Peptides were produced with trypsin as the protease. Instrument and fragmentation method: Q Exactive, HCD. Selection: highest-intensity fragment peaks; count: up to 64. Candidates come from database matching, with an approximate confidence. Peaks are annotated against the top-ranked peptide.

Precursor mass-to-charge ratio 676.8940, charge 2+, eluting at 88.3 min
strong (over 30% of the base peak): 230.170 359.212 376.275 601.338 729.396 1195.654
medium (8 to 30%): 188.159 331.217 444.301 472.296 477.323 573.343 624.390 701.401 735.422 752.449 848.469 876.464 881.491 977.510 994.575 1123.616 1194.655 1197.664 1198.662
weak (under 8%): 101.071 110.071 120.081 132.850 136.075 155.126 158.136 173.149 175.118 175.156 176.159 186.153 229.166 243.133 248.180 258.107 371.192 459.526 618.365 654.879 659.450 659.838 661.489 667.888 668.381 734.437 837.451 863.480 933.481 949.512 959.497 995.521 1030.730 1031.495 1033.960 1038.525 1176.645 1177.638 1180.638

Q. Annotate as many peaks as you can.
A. 376.275 y1 +K(+229.16) | 477.323 y2 +T | 624.390 y3 +F | 752.449 y4 +Q | 881.491 y5 +E | 994.575 y6 +L | 359.212 b1 +(+229.16)-E | 472.296 b2 +L | 601.338 b3 +E | 729.396 b4 +Q | 876.464 b5 +F | 977.510 b6 +T | 734.437 y4-18 | 735.422 y4-17 | 863.480 y5-18 | 959.497 b6-18 | 331.217 a1 | 444.301 a2 | 573.343 a3 | 701.401 a4 | 848.469 a5 | 949.512 a6 | 667.888 precursor-18^2 | 668.381 precursor-17^2 | 243.133 internal LE | 258.107 internal EQ | 371.192 internal LEQ | 101.071 imm(Q) | 120.081 imm(F) | 230.170 whole tag

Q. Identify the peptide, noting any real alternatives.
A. (+229.16)-ELEQFTK(+229.16) [99%]

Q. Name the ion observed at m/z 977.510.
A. It is b6 at m/z 977.510: the first 6 residues (ELEQFT), charge 1+.

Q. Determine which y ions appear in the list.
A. y1, y2, y3, y4, y5 and y6.

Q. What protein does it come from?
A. NADH dehydrogenase [ubiquinone] 1 beta subcomplex subunit 10 (Ndufb10, Q9DCS9), residues 128 to 134.

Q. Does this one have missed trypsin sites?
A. No missed sites.